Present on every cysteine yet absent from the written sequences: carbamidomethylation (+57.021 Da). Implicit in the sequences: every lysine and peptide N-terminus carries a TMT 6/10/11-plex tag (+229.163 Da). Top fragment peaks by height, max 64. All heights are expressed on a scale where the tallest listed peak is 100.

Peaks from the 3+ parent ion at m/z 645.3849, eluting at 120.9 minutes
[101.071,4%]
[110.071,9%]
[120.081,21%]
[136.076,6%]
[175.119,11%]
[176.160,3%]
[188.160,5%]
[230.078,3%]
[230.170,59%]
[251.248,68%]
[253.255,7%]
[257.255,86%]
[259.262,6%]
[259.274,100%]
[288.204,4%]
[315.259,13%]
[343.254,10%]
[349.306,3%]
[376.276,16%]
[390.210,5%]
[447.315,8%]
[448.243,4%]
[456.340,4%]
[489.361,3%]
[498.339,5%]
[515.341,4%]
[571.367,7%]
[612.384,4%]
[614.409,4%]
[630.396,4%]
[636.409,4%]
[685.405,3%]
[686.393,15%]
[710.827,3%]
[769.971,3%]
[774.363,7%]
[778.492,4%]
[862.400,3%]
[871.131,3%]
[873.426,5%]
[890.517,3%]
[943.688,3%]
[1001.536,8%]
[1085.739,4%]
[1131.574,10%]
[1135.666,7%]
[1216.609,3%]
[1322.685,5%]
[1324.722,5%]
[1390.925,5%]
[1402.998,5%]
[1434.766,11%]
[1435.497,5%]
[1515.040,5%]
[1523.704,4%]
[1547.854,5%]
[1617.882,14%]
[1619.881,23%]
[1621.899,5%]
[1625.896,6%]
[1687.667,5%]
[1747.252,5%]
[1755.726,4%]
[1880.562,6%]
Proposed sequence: IIDDLSDEKAK, fairly high
PTMs: only the fixed ones
Elemental formula: C77[13C]12H151N16[15N]3O27
Theoretical neutral mass: 1933.1340 Da
Precursor mass error: -0.6 ppm
Intensity explained: 21%
Bond coverage: 8 of 10
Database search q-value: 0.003
Protein: Uncharacterized protein (MGAL_10B077567, A0A8B6HIW0)
Stretches of unproven order: S6-D7, E8-K9
Peak assignments:
| m/z | ion |
|---|---|
| 230.170 | intact tag |
| 315.259 | a1 |
| 343.254 | b1 |
| 376.276 | y1 |
| 447.315 | y2 |
| 456.340 | b2 |
| 571.367 | b3 |
| 686.393 | b4 |
| 1001.536 | b7 |
| 1135.666 | y6 |

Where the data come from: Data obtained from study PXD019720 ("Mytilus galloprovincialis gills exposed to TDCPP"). Source organism: Mytilus galloprovincialis. The sample: run type: fraction series; material: gills; mixed conditions: control, solvent control (acetone) and TDCPP 10 µg/L at 7 and 28 days; extract: high pH reversed-phase peptide fraction; fraction: fraction 4. The protease used was trypsin. Analysis was carried out on LTQ Orbitrap Elite.